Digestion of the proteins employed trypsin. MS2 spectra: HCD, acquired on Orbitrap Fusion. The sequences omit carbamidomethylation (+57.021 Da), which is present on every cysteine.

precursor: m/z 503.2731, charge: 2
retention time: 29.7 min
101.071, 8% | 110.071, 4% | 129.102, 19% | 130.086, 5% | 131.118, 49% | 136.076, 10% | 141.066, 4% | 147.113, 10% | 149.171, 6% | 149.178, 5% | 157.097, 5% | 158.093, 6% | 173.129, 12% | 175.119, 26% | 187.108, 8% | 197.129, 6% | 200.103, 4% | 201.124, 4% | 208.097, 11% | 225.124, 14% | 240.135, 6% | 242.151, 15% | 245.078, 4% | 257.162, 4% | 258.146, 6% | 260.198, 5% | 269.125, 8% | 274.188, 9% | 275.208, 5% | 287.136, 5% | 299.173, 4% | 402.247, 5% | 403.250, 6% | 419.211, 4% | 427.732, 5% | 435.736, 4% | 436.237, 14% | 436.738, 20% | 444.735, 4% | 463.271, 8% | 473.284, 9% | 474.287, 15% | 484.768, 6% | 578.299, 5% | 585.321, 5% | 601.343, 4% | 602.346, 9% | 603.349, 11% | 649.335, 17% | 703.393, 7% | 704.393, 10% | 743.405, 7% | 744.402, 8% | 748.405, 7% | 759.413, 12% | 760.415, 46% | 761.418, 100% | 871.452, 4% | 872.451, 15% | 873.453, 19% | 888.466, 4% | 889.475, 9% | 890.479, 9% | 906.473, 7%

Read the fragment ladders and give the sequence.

A neutral mass of 1004.532 Da follows from the precursor at m/z 503.2731 with charge 2+.

y ladder, read from the C-terminal end, beginning with water plus a proton (19.018):
y1 147.113: +128.095 = K
y2 275.208: +128.095 = K
y4 463.271: +188.063 = maybe G + M, or S + T; order not shown
y5 578.299: +115.028 = D
y6 649.335: +71.036 = A
y7 748.405: +99.070 = V
y9 906.473: +158.068 = maybe A + S, or G + T; order not shown
Remainder from the last y ion to MH+: 99.07 = V

b series, reading in from the N-terminus, initial value a proton (1.007):
b ion 157.097: +156.090 = maybe R, or G + V; order not shown
b ion 258.146: +101.049 = T

b 157.097 plus y 906.473 differs from the neutral mass plus two protons by 57.02 = G

Putting the steps together: VGTVAD<188.063>KK. This is not a full sequence.

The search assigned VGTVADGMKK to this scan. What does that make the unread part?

188.063 Da is GM, whose residues add up to 188.062.
The whole peptide comes to 1004.532 Da, against 1004.532 measured.

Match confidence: 99%
Peak annotations: a2 at 129.10; y1-NH3 at 130.09; y1 at 147.11; b2 at 157.10; b3-H2O at 240.14; b3 at 258.15; y2 at 275.21; y9-H2O²⁺ at 444.74; y4 at 463.27; y5 at 578.30; y6 at 649.34; y7 at 748.41; y9-H2O at 888.47; y9 at 906.47